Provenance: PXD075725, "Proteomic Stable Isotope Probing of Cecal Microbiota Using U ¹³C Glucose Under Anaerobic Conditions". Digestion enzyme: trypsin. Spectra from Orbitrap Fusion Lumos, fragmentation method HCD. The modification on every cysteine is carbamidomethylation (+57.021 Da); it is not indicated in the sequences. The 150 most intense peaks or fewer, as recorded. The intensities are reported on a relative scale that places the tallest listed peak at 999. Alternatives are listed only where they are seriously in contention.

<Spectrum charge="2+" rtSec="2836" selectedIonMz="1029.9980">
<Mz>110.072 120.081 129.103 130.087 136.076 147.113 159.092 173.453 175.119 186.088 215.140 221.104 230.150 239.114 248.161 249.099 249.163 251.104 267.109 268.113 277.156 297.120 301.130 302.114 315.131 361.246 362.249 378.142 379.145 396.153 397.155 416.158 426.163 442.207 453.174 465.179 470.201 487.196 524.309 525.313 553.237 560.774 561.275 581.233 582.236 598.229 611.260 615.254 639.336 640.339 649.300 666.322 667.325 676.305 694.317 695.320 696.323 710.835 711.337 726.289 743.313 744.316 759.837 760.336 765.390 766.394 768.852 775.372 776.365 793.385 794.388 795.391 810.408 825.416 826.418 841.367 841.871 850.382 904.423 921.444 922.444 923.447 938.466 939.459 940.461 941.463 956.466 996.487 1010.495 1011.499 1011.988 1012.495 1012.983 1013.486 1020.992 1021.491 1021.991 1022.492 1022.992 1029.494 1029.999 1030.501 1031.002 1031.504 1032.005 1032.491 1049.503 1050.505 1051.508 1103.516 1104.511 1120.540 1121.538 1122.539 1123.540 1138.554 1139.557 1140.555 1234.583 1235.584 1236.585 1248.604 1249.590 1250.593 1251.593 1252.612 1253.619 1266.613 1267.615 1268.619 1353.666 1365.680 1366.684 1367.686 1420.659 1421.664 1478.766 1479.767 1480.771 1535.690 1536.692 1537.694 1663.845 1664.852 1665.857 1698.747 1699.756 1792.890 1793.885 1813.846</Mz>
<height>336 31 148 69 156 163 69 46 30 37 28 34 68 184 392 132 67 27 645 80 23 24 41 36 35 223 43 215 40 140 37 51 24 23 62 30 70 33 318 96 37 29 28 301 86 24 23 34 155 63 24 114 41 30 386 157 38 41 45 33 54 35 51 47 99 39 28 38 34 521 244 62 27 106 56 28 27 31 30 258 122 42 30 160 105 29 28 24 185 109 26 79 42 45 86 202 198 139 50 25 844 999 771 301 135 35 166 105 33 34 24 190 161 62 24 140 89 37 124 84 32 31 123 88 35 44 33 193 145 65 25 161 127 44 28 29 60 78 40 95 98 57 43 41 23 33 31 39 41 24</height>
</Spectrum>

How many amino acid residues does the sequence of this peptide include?
17 residues in total.

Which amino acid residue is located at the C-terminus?
It is lysine (K).

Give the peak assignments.
110.072 (imm(H)), 129.103 (y1-H2O), 130.087 (y1-NH3), 136.076 (imm(Y)), 147.113 (y1), 159.092 (imm(W)), 186.088 (internal GQ), 215.140 (internal LT), 230.150 (y2-H2O), 239.114 (a2), 248.161 (y2), 249.099 (b2-H2O), 249.163 (y2 M+1), 267.109 (b2), 268.113 (b2 M+1), 277.156 (internal YL), 297.120 (internal EGQ-H2O), 301.130 (internal NW), 302.114 (internal WD), 315.131 (internal EGQ), 361.246 (y3), 362.249 (y3 M+1), 378.142 (b3-H2O), 379.145 (b3-H2O M+1), 396.153 (b3), 397.155 (b3 M+1), 416.158 (internal NWD), 442.207 (internal QQAN), 453.174 (b4), 465.179 (internal WDY), 487.196 (internal ANWD), 524.309 (y4), 525.313 (y4 M+1), 553.237 (a5), 560.774 (b10++), 561.275 (b10++ M+1), 581.233 (b5), 582.236 (b5 M+1), 639.336 (y5), 640.339 (y5 M+1), 666.322 (a6), 667.325 (a6 M+1), 676.305 (b6-H2O), 694.317 (b6), 695.320 (b6 M+1), 696.323 (b6 M+2), 710.835 (b12++), 711.337 (b12++ M+1), 759.837 (b13-NH3++), 760.336 (b13-NH3++ M+1), 765.390 (a7), 766.394 (a7 M+1), 775.372 (b7-H2O), 776.365 (b7-NH3), 793.385 (b7), 794.388 (b7 M+1), 795.391 (b7 M+2), 825.416 (y6), 826.418 (y6 M+1), 841.367 (b14-NH3++), 841.871 (b14-NH3++ M+1), 904.423 (b8-NH3), 921.444 (b8), 922.444 (b8 M+1), 923.447 (b8 M+2), 939.459 (y7), 940.461 (y7 M+1), 941.463 (y7 M+2), 1010.495 (y8), 1011.499 (y8 M+1), 1012.495 (y8 M+2), 1020.992 (precursor-H2O++), 1021.491 (precursor-NH3++), 1021.991 (precursor-NH3++ M+1), 1022.492 (precursor-NH3++ M+2), 1022.992 (precursor-NH3++ M+3), 1029.999 (precursor++), 1030.501 (precursor++ M+1), 1031.002 (precursor++ M+2), 1031.504 (precursor++ M+3), 1049.503 (b9), 1050.505 (b9 M+1), 1051.508 (b9 M+2), 1103.516 (b10-NH3), 1104.511 (b10-NH3 M+1), 1120.540 (b10), 1121.538 (b10 M+1), 1122.539 (b10 M+2), 1123.540 (b10 M+3), 1138.554 (y9), 1139.557 (y9 M+1), 1140.555 (y9 M+2), 1234.583 (b11), 1235.584 (b11 M+1), 1236.585 (b11 M+2), 1248.604 (y10-H2O), 1249.590 (y10-NH3), 1250.593 (y10-NH3 M+1), 1251.593 (y10-NH3 M+2), 1266.613 (y10), 1267.615 (y10 M+1), 1268.619 (y10 M+2), 1365.680 (y11), 1366.684 (y11 M+1), 1367.686 (y11 M+2), 1420.659 (b12), 1421.664 (b12 M+1), 1478.766 (y12), 1479.767 (y12 M+1), 1480.771 (y12 M+2), 1535.690 (b13), 1536.692 (b13 M+1), 1537.694 (b13 M+2), 1663.845 (y14), 1664.852 (y14 M+1), 1665.857 (y14 M+2), 1698.747 (b14), 1699.756 (b14 M+1), 1792.890 (y15), 1793.885 (y15 M+1)

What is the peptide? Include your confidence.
{"HEEGQLVQQANWDYLTK": "99%"}